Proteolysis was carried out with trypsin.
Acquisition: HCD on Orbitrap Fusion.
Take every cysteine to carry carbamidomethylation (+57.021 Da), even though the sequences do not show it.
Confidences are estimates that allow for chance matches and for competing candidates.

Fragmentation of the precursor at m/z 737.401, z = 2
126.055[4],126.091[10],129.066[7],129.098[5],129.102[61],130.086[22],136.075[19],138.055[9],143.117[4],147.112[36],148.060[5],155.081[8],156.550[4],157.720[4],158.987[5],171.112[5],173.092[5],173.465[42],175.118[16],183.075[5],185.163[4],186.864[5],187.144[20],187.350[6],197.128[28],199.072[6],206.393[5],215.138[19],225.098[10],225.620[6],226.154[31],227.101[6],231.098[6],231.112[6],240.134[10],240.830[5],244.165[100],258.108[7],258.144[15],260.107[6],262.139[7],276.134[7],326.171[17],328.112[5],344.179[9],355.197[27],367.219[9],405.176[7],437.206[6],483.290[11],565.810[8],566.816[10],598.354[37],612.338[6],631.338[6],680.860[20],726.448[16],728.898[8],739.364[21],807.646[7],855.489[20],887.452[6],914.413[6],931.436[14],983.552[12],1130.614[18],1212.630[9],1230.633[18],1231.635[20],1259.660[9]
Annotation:
147.112,y1
244.165,y2
598.354,y5
726.448,y6
855.489,y7
983.552,y8
1130.614,y9
565.810,y9++
1259.660,y10
680.860,y11++
215.138,b2
344.179,b3
1230.633,b10
129.102,y1-H2O
130.086,y1-NH3
226.154,y2-H2O
355.197,y3-H2O
483.290,y4-H2O
197.128,b2-H2O
326.171,b3-H2O
1212.630,b10-H2O
187.144,a2
227.101,internal-EP
231.098,internal-TE
240.134,internal-EK-H2O
258.108,internal-QE
258.144,internal-EK
276.134,internal-FQ
405.176,internal-EFQ
1231.635,b10 M+1
Possible peptides:
1) ITEFQEKPKEPK | 0.99
Share of listed intensity explained: 66% | Bonds covered: 9 of 11 | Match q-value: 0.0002 | Stretches of unproven order: P8-E10